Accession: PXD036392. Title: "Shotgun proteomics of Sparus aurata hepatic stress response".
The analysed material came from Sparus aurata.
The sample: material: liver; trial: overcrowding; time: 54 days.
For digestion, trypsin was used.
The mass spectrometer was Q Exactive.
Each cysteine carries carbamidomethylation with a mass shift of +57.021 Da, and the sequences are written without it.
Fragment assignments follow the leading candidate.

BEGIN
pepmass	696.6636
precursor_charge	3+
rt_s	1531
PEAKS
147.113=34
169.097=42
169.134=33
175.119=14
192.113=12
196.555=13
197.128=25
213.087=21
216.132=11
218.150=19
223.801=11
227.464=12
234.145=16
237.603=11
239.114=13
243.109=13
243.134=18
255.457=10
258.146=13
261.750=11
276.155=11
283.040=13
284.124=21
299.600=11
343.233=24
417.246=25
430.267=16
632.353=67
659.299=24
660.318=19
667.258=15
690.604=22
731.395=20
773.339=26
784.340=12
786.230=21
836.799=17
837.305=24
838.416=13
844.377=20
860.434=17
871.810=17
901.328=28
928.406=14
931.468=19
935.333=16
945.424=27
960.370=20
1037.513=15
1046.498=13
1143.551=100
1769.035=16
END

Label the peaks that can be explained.
147.11 is y1 +K, 343.23 is y3 +PV, 430.27 is y4 +S, 731.40 is y7 +TEA, 860.43 is y8 +E, 931.47 is y9 +A, 1046.50 is y10 +D, 1143.55 is y11 +P, 659.30 is b6, 773.34 is b7 +N, 844.38 is b8 +A, 945.42 is b9 +T, 928.41 is b9-NH3, 216.13 is a2, 284.12 is internal PDA

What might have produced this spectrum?
KDEASQNATPDAETEASPVK [near certain]